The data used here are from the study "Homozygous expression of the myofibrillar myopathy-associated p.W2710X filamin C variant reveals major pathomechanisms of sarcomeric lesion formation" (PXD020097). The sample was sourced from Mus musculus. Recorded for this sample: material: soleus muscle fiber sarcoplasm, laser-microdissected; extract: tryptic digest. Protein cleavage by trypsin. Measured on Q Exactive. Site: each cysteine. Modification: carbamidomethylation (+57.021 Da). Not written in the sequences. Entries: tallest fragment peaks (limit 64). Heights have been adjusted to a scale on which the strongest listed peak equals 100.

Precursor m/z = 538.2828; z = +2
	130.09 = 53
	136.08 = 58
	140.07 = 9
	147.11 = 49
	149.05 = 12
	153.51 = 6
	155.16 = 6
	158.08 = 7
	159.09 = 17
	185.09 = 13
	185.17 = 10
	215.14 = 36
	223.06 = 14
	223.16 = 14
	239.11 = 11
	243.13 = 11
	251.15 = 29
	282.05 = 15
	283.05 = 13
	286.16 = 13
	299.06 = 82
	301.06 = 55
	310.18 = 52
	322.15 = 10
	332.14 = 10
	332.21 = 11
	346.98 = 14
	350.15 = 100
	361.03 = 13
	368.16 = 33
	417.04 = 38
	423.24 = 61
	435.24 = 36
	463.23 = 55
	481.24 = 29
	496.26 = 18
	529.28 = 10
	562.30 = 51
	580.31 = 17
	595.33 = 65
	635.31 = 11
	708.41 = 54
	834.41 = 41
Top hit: ETHIVWYK 99%
Formula: C52H74N12O13; Calculated mass: 1074.5498 Da; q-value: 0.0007; From protein: Myomesin-1 (Myom1, Q62234); Taxon: Mus musculus
Matched peaks: 130.09 = y1-NH3, 136.08 = Y immonium, 147.11 = y1, 159.09 = W immonium, 223.16 = int HI-CO, 239.11 = int TH, 251.15 = int HI, 286.16 = int VW, 310.18 = y2, 350.15 = b3-H2O, 368.16 = b3, 423.24 = y6++, 463.23 = b4-H2O, 481.24 = b4, 496.26 = y3, 529.28 = precursor-H2O++, 562.30 = b5-H2O, 580.31 = b5, 595.33 = y4, 708.41 = y5